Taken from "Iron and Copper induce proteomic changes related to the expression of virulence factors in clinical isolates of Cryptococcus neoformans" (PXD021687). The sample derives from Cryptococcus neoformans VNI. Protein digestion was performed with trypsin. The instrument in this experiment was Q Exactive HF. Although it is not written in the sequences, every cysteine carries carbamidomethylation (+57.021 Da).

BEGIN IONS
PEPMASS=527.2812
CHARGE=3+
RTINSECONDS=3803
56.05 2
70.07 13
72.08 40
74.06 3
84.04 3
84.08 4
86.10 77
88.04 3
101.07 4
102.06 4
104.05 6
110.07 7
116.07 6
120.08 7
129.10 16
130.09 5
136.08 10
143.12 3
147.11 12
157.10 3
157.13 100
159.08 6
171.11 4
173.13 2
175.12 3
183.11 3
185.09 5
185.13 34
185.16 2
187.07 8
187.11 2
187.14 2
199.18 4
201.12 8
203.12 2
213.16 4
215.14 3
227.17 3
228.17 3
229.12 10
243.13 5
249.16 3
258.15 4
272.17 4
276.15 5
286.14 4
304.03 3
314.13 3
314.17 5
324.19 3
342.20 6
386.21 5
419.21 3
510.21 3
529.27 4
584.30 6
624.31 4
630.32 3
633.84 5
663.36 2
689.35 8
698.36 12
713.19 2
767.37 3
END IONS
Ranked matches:
#1 AIEVLLDHGVQEEK (90%)
Modified residues: none
Chemical formula: C69H114N18O24
Calculated monoisotopic mass: 1578.8253 Da
Error: -2.3 ppm
Intensity explained: 76%
Bonds covered: 6 of 13
Source protein: uracil phosphoribosyltransferase (CNAG_02337, J9VLZ5)
Location: 164-177
Residues the ladder does not order: A1-I2, L5-H8, G9-E12
Annotation: 72.08: immonium V, 74.06: y1²⁺, 84.04: immonium E-H2O, 84.08: immonium K-NH3, 86.10: immonium L/I, 88.04: immonium D, 101.07: immonium Q, 102.06: immonium E, 110.07: immonium H, 129.10: y1-H2O, 130.09: y1-NH3, 147.11: y1, 157.10: internal GV, 157.13: a2, 185.13: b2, 185.16: internal VL-CO, 199.18: internal LL-CO, 201.12: internal EV-CO, 213.16: internal VL, 215.14: internal IE-CO, 227.17: internal LL, 229.12: internal EV, 243.13: internal IE, 258.15: y2-H2O, 276.15: y2, 314.17: b3, 324.19: internal IEV-H2O, 342.20: internal IEV, 584.30: y10²⁺, 633.84: y11²⁺, 689.35: y6, 698.36: y12²⁺